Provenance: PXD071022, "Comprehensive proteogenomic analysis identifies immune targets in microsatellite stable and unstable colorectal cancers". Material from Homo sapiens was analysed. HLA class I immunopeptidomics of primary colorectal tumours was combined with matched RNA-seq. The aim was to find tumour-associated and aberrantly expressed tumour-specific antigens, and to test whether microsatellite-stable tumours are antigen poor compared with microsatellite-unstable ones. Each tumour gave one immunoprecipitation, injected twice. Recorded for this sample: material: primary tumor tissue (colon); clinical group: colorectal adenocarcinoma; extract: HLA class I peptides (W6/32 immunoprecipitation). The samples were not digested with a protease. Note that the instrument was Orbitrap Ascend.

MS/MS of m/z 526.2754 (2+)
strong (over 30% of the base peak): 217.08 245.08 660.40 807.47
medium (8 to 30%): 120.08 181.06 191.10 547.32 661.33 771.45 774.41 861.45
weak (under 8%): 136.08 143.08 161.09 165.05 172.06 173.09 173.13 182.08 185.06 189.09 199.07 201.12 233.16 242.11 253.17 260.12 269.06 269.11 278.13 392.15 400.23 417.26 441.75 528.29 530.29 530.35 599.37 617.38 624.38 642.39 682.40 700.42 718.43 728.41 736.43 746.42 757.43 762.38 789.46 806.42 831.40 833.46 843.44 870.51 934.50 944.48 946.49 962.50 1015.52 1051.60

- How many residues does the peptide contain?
  Length: 9 residues.

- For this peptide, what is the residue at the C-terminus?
  A = alanine.

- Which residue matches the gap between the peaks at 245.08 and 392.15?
  The match is phenylalanine (F): gap 147.07, residue mass 147.07.

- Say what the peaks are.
  120.08 (immonium F), 161.09 (internal ST-CO), 173.09 (y2-H2O), 173.13 (internal IS-CO), 189.09 (internal ST), 191.10 (y2), 201.12 (internal IS), 217.08 (a2), 245.08 (b2), 260.12 (y3-H2O), 278.13 (y3), 392.15 (b3), 417.26 (internal FLR), 530.29 (y5-NH3), 530.35 (internal FLRI), 547.32 (y5), 642.39 (y6-H2O), 660.40 (y6), 661.33 (b5), 746.42 (a6), 774.41 (b6), 789.46 (y7-H2O), 807.47 (y7), 833.46 (a7), 843.44 (b7-H2O), 861.45 (b7), 934.50 (a8), 944.48 (b8-H2O), 962.50 (b8)

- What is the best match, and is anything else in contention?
  * DEFLRISTA [99%]